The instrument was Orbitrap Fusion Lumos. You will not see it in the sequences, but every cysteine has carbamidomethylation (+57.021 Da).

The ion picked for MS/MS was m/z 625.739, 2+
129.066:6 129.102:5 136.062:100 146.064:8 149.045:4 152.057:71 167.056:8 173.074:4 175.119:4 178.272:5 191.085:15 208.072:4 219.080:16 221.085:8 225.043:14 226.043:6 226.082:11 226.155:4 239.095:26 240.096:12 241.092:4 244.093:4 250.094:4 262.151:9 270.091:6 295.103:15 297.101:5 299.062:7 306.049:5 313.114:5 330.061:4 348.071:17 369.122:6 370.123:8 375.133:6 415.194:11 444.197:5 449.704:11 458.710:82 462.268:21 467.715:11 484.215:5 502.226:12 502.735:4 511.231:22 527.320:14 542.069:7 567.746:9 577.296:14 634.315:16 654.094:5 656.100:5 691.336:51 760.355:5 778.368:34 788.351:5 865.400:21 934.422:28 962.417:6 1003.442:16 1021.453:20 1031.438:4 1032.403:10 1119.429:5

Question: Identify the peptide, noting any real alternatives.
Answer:
1. MSS[Phospho]SSGGDSISR | 95%

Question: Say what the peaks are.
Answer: 175.119 = y_1; 262.151 = y_2; 462.268 = y_4; 577.296 = y_5; 634.315 = y_6; 691.336 = y_7; 778.368 = y_8; 865.400 = y_9; 1032.403 = y_10; 1119.429 = y_11; 219.080 = b_2; 760.355 = y_8-H2O; 934.422 = y_10-H3PO4; 467.715 = y_10-H3PO4^2; 1021.453 = y_11-H3PO4; 511.231 = y_11-H3PO4^2; 375.133 = b_4-H3PO4; 191.085 = a_2

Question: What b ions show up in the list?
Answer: b2.

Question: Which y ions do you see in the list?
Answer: y1, y2, y4, y5, y6, y7, y8, y9, y10 and y11.

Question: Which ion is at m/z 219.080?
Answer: The ion b_2 accounts for m/z 219.080: the first 2 residues (MS), charge 1+.